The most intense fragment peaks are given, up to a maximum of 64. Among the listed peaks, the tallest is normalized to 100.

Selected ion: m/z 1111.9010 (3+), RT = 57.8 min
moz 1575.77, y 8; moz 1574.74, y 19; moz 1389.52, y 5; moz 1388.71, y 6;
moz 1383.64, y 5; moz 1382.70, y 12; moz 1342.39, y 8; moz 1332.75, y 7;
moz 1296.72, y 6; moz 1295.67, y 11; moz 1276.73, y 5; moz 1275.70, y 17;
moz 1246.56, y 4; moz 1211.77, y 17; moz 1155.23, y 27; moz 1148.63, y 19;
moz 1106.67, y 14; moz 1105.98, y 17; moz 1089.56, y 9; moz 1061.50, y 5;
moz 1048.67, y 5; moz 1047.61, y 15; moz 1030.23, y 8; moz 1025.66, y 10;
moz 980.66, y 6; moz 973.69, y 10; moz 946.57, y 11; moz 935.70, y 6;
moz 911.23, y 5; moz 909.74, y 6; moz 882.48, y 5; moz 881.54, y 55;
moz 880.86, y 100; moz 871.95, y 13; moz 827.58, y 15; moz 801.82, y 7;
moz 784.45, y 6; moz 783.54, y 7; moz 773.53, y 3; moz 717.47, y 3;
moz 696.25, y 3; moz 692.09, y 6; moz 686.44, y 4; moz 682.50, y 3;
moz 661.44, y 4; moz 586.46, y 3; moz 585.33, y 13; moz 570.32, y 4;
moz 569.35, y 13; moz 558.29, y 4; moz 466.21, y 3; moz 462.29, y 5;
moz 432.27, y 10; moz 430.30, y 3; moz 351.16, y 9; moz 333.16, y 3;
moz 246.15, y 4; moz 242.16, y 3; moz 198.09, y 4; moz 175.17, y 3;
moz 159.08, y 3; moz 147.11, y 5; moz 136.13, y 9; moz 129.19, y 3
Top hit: STLQQLLKLPQEEGDHQIADAETAEEVKGR (confidence 0.90)
Modified residues: none
Monoisotopic mass: 3332.6848 Da
Share of listed intensity explained: 26%
Bonds covered: 13 of 29
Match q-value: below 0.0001
Protein: Condensin complex subunit 1 (Ncapd2, Q8K2Z4)
Location: 488-517
Measured neutral mass: 3332.681 Da
Ion assignments:
175.17,y1
717.47,y6
1089.56,y10
827.58,y15^2
1106.67,y20^2
1155.23,y21^2
1211.77,y22^2
430.30,b4
558.29,b5
1025.66,b9
783.54,b14^2
909.74,b16^2
973.69,b17^2
1030.23,b18^2
1275.70,y12 or y23^2
1105.98,p-H2O^3

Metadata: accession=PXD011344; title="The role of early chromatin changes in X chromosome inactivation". The sample was sourced from Mus musculus. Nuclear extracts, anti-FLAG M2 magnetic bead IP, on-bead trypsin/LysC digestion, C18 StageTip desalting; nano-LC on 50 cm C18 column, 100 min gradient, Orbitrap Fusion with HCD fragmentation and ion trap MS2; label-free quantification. Sample details: strain: TX1072 female embryonic stem cell line or derived clone; material: embryonic stem cell nuclear extract; extract: anti-FLAG immunoprecipitation, on-bead digest. Digestion of the proteins employed trypsin. Fragmentation by HCD; spectra measured on Orbitrap Fusion. Fragment m/z values are accurate only to about 0.5.